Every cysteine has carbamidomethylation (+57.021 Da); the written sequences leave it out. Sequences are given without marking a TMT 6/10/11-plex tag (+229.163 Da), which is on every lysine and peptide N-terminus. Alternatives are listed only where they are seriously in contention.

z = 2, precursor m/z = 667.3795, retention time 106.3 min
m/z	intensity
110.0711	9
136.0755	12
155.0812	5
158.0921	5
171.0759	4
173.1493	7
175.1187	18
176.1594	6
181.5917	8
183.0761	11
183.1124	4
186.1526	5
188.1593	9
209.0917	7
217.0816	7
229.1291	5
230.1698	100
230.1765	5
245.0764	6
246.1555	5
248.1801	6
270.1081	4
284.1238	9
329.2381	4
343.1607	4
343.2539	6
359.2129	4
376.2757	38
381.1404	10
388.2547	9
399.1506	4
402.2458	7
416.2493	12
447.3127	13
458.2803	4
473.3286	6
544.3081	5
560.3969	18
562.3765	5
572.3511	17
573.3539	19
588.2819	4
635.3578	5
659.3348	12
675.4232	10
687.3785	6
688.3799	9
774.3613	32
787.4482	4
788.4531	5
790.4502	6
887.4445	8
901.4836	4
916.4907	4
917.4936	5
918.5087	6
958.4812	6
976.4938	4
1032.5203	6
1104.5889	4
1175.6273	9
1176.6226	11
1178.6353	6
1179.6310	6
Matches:
  WQDDLAK (prob. 99%)
Calculated mass: 1332.7443 Da
Matched intensity: 45%
Bonds covered: 6 of 6
Peaks accounted for:
* 230.17 = tag ion
* 376.28 = y1
* 774.36 = b4
* 560.40 = y3
* 447.31 = y2
* 416.25 = b1
* 659.33 = b3
* 675.42 = y4
* 388.25 = a1
* 887.44 = b5
* 958.48 = b6
* 790.45 = y5
* 918.51 = y6
* 544.31 = b2
* 901.48 = y6-NH3

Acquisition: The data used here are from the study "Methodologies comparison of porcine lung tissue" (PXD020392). The sample is from Sus scrofa domesticus. Sample details: material: lung tissue; tmt mix: control and hydrogen sulfide inhalation lung samples; fraction: fraction 4. Proteins were digested with trypsin. Measured on Orbitrap Fusion Lumos (HCD).